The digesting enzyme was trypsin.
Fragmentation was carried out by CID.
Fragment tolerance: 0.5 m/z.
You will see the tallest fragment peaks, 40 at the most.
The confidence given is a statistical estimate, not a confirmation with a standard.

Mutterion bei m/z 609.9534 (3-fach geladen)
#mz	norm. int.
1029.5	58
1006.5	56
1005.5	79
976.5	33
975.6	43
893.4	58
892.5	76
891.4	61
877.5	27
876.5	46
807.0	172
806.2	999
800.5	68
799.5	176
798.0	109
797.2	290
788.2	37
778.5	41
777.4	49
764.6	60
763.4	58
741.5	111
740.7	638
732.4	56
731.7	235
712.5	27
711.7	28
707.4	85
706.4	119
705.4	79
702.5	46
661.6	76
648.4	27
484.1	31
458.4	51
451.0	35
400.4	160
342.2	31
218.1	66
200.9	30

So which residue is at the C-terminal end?
Arginine, symbol R.

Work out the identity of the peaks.
y15++ 806.2
y14++ 740.7
y15-H2O++ 797.2
y14-H2O++ 731.7
y7+ 799.5
y7++ 400.4
y12++ 661.6
y7+ M+1 800.5
b2+ 218.1
b10+ 1029.5
y4+ 458.4
y6+ 702.5
y8++ 451.0

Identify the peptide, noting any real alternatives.
GC(cam)MGTVHANTPEDAIVR, secure

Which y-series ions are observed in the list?
y4, y6, y7, y8, y12, y14 and y15.